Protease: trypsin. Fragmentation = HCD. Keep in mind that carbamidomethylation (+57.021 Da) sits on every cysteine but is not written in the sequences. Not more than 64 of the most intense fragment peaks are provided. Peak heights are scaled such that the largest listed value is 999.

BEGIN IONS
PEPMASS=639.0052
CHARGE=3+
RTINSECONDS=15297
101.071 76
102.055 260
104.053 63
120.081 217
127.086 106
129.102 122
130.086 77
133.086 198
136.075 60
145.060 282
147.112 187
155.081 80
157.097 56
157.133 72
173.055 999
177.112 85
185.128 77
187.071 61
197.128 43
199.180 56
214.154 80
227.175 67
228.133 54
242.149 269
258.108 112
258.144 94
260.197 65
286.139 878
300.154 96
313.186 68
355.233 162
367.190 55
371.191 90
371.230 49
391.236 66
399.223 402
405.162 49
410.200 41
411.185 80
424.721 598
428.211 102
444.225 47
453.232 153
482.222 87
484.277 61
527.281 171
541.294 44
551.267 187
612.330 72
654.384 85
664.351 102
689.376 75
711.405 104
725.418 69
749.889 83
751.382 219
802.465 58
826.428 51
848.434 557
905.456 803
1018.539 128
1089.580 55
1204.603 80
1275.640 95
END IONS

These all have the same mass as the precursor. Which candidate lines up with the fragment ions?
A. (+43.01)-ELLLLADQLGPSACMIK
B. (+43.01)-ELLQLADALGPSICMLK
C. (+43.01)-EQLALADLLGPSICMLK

(+43.01)-ELLQLADALGPSICMLK, labeled B. Count the b and y ions that match: 7 for A, 20 for B and 12 for C.

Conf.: 99%
Matched peaks: 147.112 [y1+] | 260.197 [y2+] | 391.236 [y3+] | 551.267 [y4+] | 664.351 [y5+] | 751.382 [y6+] | 848.434 [y7+] | 424.721 [y7++] | 905.456 [y8+] | 453.232 [y8++] | 1018.539 [y9+] | 1089.580 [y10+] | 1204.603 [y11+] | 1275.640 [y12+] | 173.055 [b1+] | 286.139 [b2+] | 399.223 [b3+] | 527.281 [b4+] | 711.405 [b6+] | 826.428 [b7+] | 129.102 [y1-H2O+] | 130.086 [y1-NH3+] | 367.190 [y6-H2O++] | 444.225 [y8-H2O++] | 749.889 [y14-H2O++] | 145.060 [a1+] | 258.144 [a2+] | 371.230 [a3+] | 127.086 [internal GP-CO] | 155.081 [internal GP] | 157.133 [internal LA-CO] | 185.128 [internal LA] | 187.071 [internal AD] | 199.180 [internal LL-CO] | 214.154 [internal LQ-CO] | 227.175 [internal LL] | 242.149 [internal LQ] | 258.108 [internal ADA] | 300.154 [internal LAD] | 313.186 [internal QLA] | 355.233 [internal LLQ] | 371.191 [internal LADA] | 405.162 [internal ICM] | 428.211 [internal QLAD] | 101.071 [imm(Q)] | 102.055 [imm(E)] | 104.053 [imm(M)]